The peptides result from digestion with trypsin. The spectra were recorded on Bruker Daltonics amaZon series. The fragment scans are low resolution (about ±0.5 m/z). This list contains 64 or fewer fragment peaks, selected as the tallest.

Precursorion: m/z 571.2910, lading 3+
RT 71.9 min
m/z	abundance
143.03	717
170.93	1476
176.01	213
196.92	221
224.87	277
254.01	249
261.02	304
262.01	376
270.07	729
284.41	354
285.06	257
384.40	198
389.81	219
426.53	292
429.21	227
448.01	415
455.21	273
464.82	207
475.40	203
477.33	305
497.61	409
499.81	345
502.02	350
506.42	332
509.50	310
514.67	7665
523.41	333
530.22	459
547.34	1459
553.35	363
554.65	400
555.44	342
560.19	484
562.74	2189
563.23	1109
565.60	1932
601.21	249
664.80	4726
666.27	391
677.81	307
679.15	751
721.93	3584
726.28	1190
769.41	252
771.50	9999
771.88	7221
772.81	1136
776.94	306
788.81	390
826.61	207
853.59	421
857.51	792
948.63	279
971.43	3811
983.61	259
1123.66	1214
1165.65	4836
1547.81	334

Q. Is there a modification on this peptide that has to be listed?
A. Yes. What should be reported: carbamidomethylation on C7.

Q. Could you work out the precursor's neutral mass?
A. 1710.851 Da, where the mass equals 3 times (m/z − 1.00728).

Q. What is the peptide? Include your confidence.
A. AVVNYGC(+57.02)GLVNPGHVR
Reliability: high, 99%

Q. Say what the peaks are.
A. 771.50 is y14^2, 514.67 is y14^3, 1165.65 is y11, 664.80 is y12^2, 721.93 is y13^2, 170.93 is b2, 547.34 is b5, 679.15 is y6, 270.07 is b3, 143.03 is a2, 530.22 is b5-NH3, 554.65 is y10^2, 948.63 is y9, 769.41 is b15^2, 389.81 is y7^2, 384.40 is b4